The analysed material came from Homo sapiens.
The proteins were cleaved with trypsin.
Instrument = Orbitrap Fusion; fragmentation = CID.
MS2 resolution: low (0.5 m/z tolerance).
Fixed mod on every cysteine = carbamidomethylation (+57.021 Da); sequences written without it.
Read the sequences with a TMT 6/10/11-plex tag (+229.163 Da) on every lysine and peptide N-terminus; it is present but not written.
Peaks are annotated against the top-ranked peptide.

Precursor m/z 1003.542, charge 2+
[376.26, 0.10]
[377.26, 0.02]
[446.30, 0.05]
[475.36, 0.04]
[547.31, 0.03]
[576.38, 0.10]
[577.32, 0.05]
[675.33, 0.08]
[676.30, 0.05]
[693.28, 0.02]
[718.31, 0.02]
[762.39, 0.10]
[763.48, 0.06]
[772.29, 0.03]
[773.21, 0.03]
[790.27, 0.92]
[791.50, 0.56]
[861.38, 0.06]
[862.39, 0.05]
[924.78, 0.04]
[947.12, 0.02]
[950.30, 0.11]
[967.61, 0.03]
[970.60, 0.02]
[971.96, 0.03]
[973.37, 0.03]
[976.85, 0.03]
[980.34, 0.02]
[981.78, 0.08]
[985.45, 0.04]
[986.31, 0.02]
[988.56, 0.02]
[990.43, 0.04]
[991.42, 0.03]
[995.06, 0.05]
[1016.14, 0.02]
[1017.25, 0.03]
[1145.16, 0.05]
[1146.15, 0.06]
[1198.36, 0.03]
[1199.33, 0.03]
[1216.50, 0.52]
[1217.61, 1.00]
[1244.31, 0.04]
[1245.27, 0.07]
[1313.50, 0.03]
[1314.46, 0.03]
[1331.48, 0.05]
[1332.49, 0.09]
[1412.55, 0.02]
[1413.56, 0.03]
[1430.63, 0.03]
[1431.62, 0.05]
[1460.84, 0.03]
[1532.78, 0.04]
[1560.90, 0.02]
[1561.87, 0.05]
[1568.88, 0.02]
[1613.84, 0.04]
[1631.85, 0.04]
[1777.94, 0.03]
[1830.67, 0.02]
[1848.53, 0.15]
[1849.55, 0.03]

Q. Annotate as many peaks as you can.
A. y1 = 376.26 | y1 M+1 = 377.26 | b2 = 446.30 | y2 = 475.36 | b3 = 547.31 | y3 = 576.38 | y5 = 762.39 | y5 M+1 = 763.48 | b5-H2O = 772.29 | b5 = 790.27 | y6 = 861.38 | y7-NH3 = 973.37 | y7 = 990.43 | y7 M+1 = 991.42 | y9 = 1216.50 | b9 = 1244.31 | b11-H2O = 1412.55 | b11-NH3 = 1413.56 | b11 = 1430.63 | b13-NH3 = 1613.84

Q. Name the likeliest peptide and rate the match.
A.
1) SETQDPEEVSVTVK | almost certain

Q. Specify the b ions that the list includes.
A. b2, b3, b5, b9 and b11.

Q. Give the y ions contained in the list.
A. y1, y2, y3, y5, y6, y7 and y9.

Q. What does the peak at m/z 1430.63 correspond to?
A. At m/z 1430.63: b11, corresponding to the first 11 residues (SETQDPEEVSV), charge 1+.